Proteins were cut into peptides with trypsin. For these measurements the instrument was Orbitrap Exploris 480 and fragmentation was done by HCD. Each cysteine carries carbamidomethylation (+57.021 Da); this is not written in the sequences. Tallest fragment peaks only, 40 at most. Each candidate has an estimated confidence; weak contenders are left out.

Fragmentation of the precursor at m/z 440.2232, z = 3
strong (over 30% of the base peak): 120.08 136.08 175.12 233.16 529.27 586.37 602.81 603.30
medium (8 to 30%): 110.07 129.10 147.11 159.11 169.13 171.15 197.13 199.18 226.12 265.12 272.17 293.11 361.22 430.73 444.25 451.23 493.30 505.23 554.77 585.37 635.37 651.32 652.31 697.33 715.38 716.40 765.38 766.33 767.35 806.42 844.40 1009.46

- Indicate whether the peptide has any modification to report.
  No modification to report.

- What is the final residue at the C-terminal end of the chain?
  That is arginine (R).

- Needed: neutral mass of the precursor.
  Evaluating 3 × (m/z − 1.00728) gives 1317.648 Da.

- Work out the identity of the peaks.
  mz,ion
175.12,y1 +R
451.23,y3 +FE
226.12,y3^2
651.32,y5 +AE
766.33,y6 +D
1009.46,y8 +DK
505.23,y8^2
554.77,y9^2 +V
603.30,y10^2 +P
120.08,Imm-F

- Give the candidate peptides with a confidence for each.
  {"IPVDKDAEFER": "probable"}

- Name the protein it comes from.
  RepB replication protein (repBp10, Q1M8C3, Rhizobium johnstonii), residues 83 to 93; it is shared, with other genes numbering 7.

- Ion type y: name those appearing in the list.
  y1, y3, y5, y6, y8, y9 and y10.

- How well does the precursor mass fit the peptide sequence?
  Theoretical m/z = 440.2261, thus error = -6.6 ppm.